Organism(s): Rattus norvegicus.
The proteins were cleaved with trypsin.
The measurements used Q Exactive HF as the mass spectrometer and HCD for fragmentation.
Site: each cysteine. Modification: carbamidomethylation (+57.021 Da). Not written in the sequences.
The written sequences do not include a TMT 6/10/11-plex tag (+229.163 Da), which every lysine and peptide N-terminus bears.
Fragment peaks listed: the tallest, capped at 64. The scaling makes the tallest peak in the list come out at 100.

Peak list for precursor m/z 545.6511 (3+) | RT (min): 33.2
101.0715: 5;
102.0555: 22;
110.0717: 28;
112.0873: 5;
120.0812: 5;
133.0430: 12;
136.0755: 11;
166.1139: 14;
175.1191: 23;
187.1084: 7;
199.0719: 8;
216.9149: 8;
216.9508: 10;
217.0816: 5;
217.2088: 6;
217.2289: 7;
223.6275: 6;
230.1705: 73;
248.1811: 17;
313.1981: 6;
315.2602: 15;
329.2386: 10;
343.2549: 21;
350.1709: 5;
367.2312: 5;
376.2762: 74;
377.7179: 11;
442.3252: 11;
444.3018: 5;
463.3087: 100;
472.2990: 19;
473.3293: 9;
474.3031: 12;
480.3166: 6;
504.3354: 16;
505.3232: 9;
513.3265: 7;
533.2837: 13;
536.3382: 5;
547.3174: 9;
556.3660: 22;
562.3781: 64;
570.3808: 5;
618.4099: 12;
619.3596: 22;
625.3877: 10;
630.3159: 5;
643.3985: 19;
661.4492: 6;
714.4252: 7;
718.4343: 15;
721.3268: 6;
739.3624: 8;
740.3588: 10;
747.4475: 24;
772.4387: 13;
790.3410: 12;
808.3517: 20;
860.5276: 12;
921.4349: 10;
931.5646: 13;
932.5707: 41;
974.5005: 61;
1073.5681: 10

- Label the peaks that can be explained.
  376.28: y1
463.31: y2
562.38: y3
661.45: y4
329.24: b1
442.33: b2
556.37: b3
643.40: b4
772.44: b5
974.50: b7
1073.57: b8
625.39: b4-H2O
102.06: E immonium
230.17: whole tag

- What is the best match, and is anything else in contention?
  VLNSESDVVSK - 0.99

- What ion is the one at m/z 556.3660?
  The m/z 556.3660 peak is b3, meaning the first 3 residues (VLN), charge 1+.